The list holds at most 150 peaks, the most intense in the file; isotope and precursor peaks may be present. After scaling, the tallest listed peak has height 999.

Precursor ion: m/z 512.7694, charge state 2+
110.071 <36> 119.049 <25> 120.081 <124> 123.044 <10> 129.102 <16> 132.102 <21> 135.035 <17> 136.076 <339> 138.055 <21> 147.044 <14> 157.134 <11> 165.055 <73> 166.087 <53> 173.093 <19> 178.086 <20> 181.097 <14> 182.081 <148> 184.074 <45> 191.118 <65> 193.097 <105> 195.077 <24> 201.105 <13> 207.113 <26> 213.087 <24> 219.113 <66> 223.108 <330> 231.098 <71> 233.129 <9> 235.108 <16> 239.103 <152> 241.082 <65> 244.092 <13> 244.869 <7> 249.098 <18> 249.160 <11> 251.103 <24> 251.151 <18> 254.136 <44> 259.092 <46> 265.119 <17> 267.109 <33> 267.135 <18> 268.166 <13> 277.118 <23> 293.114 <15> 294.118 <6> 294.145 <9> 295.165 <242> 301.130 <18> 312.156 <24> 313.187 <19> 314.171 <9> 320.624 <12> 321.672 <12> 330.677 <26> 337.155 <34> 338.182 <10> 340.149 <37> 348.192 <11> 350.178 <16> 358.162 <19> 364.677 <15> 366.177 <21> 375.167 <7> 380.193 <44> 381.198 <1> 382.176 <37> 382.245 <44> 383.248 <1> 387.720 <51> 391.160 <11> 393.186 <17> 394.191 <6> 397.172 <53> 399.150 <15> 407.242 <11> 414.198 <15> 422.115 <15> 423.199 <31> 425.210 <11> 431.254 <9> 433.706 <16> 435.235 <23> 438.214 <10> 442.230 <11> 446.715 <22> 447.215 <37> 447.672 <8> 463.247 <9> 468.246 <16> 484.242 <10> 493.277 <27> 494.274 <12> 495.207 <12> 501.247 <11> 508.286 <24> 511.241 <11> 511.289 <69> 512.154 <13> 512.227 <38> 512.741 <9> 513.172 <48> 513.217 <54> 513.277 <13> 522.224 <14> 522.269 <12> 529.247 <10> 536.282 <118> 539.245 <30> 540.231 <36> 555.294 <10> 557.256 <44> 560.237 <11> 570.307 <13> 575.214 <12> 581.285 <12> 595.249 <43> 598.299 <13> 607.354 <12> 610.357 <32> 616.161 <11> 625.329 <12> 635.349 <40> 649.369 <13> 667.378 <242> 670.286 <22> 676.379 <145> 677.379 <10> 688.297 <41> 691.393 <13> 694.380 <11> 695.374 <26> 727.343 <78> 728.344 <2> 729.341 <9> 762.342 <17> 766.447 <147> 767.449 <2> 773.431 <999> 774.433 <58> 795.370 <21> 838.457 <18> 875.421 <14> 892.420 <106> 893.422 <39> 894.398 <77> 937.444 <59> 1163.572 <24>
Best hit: EEVGVEHLL, 0.99
Modified residues: none; Elemental formula: C45H73N11O16; Mass error: +0.6 ppm; Matched intensity: 14%; Cleavages seen: 5 of 8; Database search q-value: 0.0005; From protein: 26S proteasome non-ATPase regulatory subunit 7 (PSMD7, P51665); Protein positions: 168-176; Taxon: Homo sapiens; Order taken from the database: V5-E6, H7-L8
Peak labels: immonium H at 110.07 | y1 at 132.10 | a2 at 231.10 | b2-H2O at 241.08 | b2 at 259.09 | b3-H2O at 340.15 | b3 at 358.16 | y3 at 382.25 | y3 M+1 at 383.25 | b4-H2O at 397.17 | b8-H2O(2+) at 438.21 | y4-H2O at 493.28 | y5 at 610.36 | y6-H2O at 649.37 | y6 at 667.38 | b7-H2O at 762.34 | y7 at 766.45 | y7 M+1 at 767.45 | b8-H2O at 875.42
Probable co-eluting peptide: QAIEDMVGY, charge 2, m/z 513.23; its peaks: y1 at 182.08 | y2 at 239.10 | b3 at 313.19 | b4 at 442.23 | b5 at 557.26 | b6 at 688.30

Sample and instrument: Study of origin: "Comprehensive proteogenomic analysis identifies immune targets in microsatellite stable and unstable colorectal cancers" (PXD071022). Organism: Homo sapiens. Recorded for this sample: material: primary tumor tissue (sigmoid colon); clinical group: colon adenocarcinoma; extract: HLA class I peptides (W6/32 immunoprecipitation). Protease digestion: not performed. The measurements were made on Orbitrap Ascend.